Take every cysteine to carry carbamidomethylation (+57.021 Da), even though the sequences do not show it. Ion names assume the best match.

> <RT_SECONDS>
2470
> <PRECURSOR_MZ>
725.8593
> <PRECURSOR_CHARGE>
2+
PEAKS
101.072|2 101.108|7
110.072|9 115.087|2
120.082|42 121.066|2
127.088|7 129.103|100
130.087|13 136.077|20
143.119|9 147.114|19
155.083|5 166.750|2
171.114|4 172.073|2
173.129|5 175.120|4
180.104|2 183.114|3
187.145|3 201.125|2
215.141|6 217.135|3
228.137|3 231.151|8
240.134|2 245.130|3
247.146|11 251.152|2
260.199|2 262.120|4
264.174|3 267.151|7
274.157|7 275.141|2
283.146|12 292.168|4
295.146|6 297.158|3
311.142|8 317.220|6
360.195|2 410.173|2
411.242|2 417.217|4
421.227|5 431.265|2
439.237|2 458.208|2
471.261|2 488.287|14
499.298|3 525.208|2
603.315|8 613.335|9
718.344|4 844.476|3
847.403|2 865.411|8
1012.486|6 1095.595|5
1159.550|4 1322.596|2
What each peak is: y1 = 147.114 | y2 = 260.199 | y3 = 317.220 | y4 = 431.265 | y5 = 488.287 | y6 = 603.315 | y7 = 718.344 | y8 = 865.411 | y9 = 1012.486 | y10 = 1159.550 | b2 = 292.168 | b3 = 439.237 | y1-H2O = 129.103 | y1-NH3 = 130.087 | y5-NH3 = 471.261 | y8-H2O = 847.403 | b2-H2O = 274.157 | b2-NH3 = 275.141 | b3-H2O = 421.227 | a1 = 101.108 | a2 = 264.174 | a3 = 411.242 | GL-CO internal = 143.119 | GL internal = 171.114 | GN internal = 172.073 | FF-CO internal = 267.151 | YF-CO internal = 283.146 | FF internal = 295.146 | YF internal = 311.142 | FFD internal = 410.173 | YFF internal = 458.208 | F immonium = 120.082 | Y immonium = 136.077
Proposed sequence: KYFFFDDGNGLK (99%)
Mods: none | Theoretical neutral mass: 1449.6929 Da | Bond coverage: 10 of 11 | Protein: Signal peptidase complex subunit 3 (SPCS3, P61009) | Protein positions: 126-137 | Taxon: Homo sapiens

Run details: Taxon: Homo sapiens. The sample: clinical group: histologically normal; time: adult; material: B cells; extract: basic reversed-phase peptide fractionation; method: basic reversed-phase fractionation, LTQ Orbitrap Velos; fraction: 13. Fragmented using HCD.